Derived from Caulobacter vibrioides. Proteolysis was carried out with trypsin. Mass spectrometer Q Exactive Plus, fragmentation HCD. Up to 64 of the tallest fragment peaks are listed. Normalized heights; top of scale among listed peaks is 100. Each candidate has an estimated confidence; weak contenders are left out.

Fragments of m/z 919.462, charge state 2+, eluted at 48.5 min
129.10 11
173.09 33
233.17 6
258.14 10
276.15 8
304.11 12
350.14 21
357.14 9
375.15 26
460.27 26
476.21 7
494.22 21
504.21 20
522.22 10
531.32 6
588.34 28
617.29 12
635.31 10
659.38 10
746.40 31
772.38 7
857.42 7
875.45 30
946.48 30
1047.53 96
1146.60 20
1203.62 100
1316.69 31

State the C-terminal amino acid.
Lysine [K].

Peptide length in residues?
A total of 19 residues.

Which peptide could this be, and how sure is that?
ATSDFLGVTAESAGAAIEK (99%)

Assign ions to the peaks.
y(2) = 276.15, y(4) = 460.27, y(5) = 531.32, y(6) = 588.34, y(7) = 659.38, y(8) = 746.40, y(9) = 875.45, y(10) = 946.48, y(11) = 1047.53, y(12) = 1146.60, y(13) = 1203.62, y(14) = 1316.69, b(2) = 173.09, b(4) = 375.15, b(5) = 522.22, b(6) = 635.31, y(1)-18 = 129.10, y(2)-18 = 258.14, y(9)-18 = 857.42, b(4)-18 = 357.14, b(5)-18 = 504.21, b(6)-18 = 617.29, a(5) = 494.22, TSD internal = 304.11, SDF internal = 350.14

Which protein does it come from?
Cell envelope integrity protein EipA (eipA, A0A0H3C6G3), residues 89 to 107.

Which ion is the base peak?
m/z 1203.62 is y(13): the last 13 residues (GVTAESAGAAIEK), charge 1+.